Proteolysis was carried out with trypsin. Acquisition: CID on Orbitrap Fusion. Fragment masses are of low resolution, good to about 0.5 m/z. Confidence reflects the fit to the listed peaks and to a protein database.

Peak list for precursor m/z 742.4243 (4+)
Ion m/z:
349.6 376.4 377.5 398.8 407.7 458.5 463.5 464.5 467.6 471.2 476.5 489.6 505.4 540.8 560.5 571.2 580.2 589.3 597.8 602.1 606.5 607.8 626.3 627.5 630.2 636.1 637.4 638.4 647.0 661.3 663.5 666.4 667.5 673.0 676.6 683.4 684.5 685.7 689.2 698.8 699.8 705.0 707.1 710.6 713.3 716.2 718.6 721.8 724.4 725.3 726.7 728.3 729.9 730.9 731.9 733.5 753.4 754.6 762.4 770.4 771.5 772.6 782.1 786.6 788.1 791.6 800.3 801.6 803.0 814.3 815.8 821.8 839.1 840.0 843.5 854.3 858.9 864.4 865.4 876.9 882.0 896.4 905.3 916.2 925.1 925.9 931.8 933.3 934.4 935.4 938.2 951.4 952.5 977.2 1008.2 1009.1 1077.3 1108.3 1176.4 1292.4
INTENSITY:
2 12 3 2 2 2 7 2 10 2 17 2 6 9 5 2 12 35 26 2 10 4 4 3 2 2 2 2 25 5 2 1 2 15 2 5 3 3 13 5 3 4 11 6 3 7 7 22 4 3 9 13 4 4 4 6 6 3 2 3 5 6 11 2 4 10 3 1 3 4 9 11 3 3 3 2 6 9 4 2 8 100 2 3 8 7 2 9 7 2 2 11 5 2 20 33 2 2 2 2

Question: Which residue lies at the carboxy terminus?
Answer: Lysine [K].

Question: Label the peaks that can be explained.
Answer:
m/z 376.4: y1
m/z 505.4: y2
m/z 606.5: y3
m/z 476.5: y6^2+
m/z 540.8: y7^2+
m/z 589.3: y8^2+
m/z 896.4: b12^2+
m/z 673.0: b14^3+
m/z 821.8: b18^3+
m/z 377.5: y1 iso1

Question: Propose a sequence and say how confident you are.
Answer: (tmt)-HM(ox)NSVPQK(tmt)PALIPQPTFTEK(tmt) (confidence 99%)

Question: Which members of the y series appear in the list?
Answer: y1, y2, y3, y6, y7 and y8.

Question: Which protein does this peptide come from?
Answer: Nuclear pore complex protein Nup107 (NUP107, P57740), residues 766 to 785.